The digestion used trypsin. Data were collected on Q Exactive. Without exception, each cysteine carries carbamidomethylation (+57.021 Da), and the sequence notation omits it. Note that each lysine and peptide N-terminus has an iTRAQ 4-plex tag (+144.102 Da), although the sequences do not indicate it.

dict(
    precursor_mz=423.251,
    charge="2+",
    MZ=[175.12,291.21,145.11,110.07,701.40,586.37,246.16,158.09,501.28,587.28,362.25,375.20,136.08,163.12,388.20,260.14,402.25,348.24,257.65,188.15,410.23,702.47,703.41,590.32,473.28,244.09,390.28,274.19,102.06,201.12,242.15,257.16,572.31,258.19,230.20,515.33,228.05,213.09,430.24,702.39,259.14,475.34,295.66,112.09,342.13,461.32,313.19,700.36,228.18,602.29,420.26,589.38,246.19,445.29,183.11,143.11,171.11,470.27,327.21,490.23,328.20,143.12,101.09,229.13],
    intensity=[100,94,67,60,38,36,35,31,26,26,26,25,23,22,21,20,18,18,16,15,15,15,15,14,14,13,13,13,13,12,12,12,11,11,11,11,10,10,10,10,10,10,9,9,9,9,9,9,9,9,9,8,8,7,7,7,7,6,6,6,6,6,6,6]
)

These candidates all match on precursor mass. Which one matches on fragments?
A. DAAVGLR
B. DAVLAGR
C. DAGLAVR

The answer is C.

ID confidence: 99%
Labelled peaks: y1+ (175.12), y2+ (274.19), y5+ (515.33), y6+ (586.37), b1+ (260.14), b3+ (388.20), b4+ (501.28), b5+ (572.31), y1-NH3+ (158.09), y2-NH3+ (257.16), y3-H2O+ (327.21), y3-NH3+ (328.20), a4+ (473.28), int AGL (242.15), int AGLA (313.19), immonium R-NH3 (112.09), intact tag (145.11)